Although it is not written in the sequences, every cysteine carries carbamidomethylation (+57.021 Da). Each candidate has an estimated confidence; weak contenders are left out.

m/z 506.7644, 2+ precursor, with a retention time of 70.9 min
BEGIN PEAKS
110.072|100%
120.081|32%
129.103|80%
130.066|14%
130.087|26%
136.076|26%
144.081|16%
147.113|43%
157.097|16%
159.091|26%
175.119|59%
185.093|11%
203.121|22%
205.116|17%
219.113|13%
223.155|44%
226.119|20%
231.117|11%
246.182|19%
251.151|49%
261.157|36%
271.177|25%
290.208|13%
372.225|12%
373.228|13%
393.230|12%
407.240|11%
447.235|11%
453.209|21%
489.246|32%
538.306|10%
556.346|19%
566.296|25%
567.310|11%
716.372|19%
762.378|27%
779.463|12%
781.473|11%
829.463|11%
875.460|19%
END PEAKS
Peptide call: HLSDIWNK
Confidence: 99%
Modifications: none
Monoisotopic mass: 1011.5138 Da
Precursor mass error: +0.5 ppm
Explained intensity: 51%
Backbone bonds with an ion: 6 of 7
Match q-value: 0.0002
Species: Gallus gallus
Measured neutral mass: 1011.514 Da
Residues whose order the peaks leave open: S3-D4
Interpreted peaks:
110.072: immonium H
129.103: y(1)-H2O+
251.151: b(2)+
223.155: a(2)+
147.113: y(1)+
261.157: y(2)+
762.378: y(6)+
159.091: immonium W
130.087: y(1)-NH3+
566.296: b(5)+
453.209: b(4)+
875.460: y(7)+
447.235: y(3)+

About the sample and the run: Protease: trypsin. Mass spectrometer Q Exactive, fragmentation HCD.